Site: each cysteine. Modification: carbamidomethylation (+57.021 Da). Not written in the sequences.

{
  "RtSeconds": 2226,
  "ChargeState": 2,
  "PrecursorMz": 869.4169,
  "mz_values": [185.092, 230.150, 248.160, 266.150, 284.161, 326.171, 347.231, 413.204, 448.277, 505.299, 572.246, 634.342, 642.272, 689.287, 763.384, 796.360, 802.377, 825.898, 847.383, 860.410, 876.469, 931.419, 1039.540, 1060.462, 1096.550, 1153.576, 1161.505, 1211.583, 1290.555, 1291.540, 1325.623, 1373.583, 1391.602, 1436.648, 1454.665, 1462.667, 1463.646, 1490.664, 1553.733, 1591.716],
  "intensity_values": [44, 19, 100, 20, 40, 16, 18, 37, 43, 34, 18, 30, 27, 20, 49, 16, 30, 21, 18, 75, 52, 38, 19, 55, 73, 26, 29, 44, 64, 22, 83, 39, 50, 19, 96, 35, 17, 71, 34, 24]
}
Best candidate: SPVENDGYIEEGSITK (99%)
Modified residues: none; Calculated mass: 1736.8105 Da; Precursor error: +5.0 ppm; Measured neutral mass: 1736.819 Da; Residues the ladder does not order: S13-I14
Fragment annotation: b_2+ at 185.09 | y_2-H2O+ at 230.15 | y_2+ at 248.16 | b_3-H2O+ at 266.15 | b_3+ at 284.16 | int. PVE at 326.17 | b_4+ at 413.20 | y_4+ at 448.28 | y_5+ at 505.30 | y_6+ at 634.34 | b_6+ at 642.27 | y_7+ at 763.38 | y_15++ at 825.90 | precursor-H2O++ at 860.41 | y_8+ at 876.47 | y_9+ at 1039.54 | y_10+ at 1096.55 | y_11+ at 1211.58 | b_12+ at 1290.56 | y_12+ at 1325.62 | y_13-H2O+ at 1436.65 | y_13+ at 1454.67 | a_14+ at 1462.67 | b_14+ at 1490.66 | y_14+ at 1553.73 | b_15+ at 1591.72

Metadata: The biological material was derived from Homo sapiens. The sample: run type: fraction series; material: cell lysate tryptic digest; method: 2D SCX-RP UHPLC-MS/MS, short gradients; fraction: SCX 5 mM salt step. Protein cleavage by trypsin. Fragmented by HCD.